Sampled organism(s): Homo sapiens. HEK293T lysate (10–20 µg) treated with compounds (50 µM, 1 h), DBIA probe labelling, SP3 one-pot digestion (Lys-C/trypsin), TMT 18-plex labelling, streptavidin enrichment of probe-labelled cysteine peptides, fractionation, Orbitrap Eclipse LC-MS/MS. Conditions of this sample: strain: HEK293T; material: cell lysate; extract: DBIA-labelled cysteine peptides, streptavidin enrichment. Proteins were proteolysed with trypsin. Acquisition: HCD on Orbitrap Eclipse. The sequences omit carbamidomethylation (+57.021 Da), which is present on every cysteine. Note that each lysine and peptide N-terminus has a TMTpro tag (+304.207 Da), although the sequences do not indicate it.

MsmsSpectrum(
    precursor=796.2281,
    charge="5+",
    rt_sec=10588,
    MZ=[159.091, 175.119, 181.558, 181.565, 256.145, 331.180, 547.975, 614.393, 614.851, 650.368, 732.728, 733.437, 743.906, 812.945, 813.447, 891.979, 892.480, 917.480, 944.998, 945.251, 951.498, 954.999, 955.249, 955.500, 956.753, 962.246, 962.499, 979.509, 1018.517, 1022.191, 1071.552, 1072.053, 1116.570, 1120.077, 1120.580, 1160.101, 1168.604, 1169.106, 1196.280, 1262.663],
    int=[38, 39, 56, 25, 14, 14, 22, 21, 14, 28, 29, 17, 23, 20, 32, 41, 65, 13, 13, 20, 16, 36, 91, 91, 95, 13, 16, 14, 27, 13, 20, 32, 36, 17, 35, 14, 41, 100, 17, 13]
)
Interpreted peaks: y20 2+ iso1 1169.106, y20 2+ 1168.604, y1 175.119, immonium W 159.091, y19 2+ iso1 1120.580, y18 2+ iso1 1072.053, b10-NH3 2+ iso1 813.447, b8 2+ 650.368, b10 3+ 547.975, b3-NH3 614.393, b10-NH3 2+ 812.945, y18 2+ 1071.552, y6 733.437, y19 2+ 1120.077, y20-NH3 2+ 1160.101, b7 2+ 614.851
Sequences that fit:
* AVRPWQWAWRPPPFDTLTTSPWLQLFINAR plus a sodium ion in place of a proton (+21.982 Da), site not determined 40%
Measured neutral mass: 3976.104 Da